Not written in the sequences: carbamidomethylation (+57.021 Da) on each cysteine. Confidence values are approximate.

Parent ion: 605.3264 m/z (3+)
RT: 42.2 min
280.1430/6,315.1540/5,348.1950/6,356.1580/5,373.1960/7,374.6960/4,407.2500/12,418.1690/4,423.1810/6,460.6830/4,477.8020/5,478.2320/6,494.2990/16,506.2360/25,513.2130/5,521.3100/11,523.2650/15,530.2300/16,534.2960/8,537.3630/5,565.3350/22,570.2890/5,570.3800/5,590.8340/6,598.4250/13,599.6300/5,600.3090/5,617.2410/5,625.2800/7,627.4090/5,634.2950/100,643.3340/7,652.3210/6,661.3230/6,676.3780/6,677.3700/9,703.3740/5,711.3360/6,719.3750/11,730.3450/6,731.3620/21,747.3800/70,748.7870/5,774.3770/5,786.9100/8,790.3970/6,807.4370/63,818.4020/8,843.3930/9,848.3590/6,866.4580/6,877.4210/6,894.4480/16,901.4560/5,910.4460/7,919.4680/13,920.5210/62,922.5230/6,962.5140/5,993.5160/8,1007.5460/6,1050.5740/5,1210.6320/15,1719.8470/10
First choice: HAAPEQLFLNQASFIK (prob. 99%)
PTMs: none
Molecular formula: C84H128N22O23
Error: +2.8 ppm
Intensity explained: 53%
Backbone bonds with an ion: 8 of 15
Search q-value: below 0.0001
Protein: Transcription-repair-coupling factor (mfd, A5FKM8)
Protein's organism: Flavobacterium johnsoniae
Fragment assignments:
- 280.1430: b3
- 348.1950: internal SFI
- 494.2990: y4
- 506.2360: b5
- 534.2960: y9^2+
- 565.3350: y5
- 634.2950: b6
- 652.3210: b12-17^2+
- 747.3800: b7
- 807.4370: y7
- 866.4580: a8
- 877.4210: b8-17
- 894.4480: b8
- 920.5210: y8

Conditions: The biological source of the sample is Flavobacterium johnsoniae. The enzyme used for digestion was trypsin. Acquisition instrument: timsTOF Pro.